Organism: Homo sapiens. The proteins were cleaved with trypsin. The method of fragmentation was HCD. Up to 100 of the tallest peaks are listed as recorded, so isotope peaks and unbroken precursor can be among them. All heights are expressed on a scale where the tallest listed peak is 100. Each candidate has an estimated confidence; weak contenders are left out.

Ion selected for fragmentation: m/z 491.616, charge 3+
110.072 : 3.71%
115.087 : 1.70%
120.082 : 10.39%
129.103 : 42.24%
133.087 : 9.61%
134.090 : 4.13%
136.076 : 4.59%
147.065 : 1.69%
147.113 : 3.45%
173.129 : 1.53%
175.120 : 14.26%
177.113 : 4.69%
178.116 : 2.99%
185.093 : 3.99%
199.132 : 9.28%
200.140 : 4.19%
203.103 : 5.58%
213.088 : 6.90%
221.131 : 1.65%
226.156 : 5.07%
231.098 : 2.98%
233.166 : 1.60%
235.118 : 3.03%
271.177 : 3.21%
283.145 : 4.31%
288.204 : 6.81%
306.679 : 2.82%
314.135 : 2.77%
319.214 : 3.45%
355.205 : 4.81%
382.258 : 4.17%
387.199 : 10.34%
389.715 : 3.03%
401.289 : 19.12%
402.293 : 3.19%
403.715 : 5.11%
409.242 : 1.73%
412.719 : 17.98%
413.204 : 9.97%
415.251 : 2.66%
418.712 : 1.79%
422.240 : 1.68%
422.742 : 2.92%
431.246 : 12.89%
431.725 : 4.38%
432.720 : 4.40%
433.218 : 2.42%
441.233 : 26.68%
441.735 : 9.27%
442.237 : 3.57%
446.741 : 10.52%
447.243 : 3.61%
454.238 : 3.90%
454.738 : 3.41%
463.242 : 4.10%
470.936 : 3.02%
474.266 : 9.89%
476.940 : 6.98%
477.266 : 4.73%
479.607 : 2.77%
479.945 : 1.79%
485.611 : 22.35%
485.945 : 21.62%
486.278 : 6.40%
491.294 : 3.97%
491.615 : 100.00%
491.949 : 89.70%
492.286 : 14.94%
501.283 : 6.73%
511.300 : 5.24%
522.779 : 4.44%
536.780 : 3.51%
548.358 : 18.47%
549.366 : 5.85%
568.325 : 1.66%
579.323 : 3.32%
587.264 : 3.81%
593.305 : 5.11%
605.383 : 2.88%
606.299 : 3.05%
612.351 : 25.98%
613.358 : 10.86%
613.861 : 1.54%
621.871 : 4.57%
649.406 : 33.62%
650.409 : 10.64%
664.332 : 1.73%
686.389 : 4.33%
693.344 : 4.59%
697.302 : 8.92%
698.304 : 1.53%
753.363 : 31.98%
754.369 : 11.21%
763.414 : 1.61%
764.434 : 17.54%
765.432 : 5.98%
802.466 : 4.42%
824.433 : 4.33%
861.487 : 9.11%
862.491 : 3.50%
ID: TERPKPN(deam)TFIIR, probability 0.99
Elemental formula: C66H109N19O19 | Explained intensity: 63% | Observed mass: 1471.826 Da | Residues the ladder does not order: P4-K5
Fragment ions: F immonium 120.082; y1 175.120; a2 203.103; b2-18 213.088; int(PK) 226.156; b2 231.098; y2-17 271.177; y2 288.204; b5^2 306.679; int(PN(deam)T) 314.135; b6^2 355.205; int(RPK) 382.258; b3 387.199; y3 401.289; y3 iso1 402.293; b7-18^2 403.715; b7^2 412.719; y7-18^2 422.240; y7^2 431.246; b8-18^2 454.238; b8-18^2 iso1 454.738; b8^2 463.242; p-18^3 485.611; p-18^3 iso1 485.945; p-18^3 iso2 486.278; p^3 491.615; p^3 iso1 491.949; p^3 iso2 492.286; int(ERPK) 511.300; b9^2 536.780; y4 548.358; y4 iso1 549.366; b5 612.351; b5 iso1 613.358; y10^2 621.871; y5 649.406; y5 iso1 650.409; y11^2 686.389; y6 764.434; y6 iso1 765.432; b7 824.433; y7 861.487; y7 iso1 862.491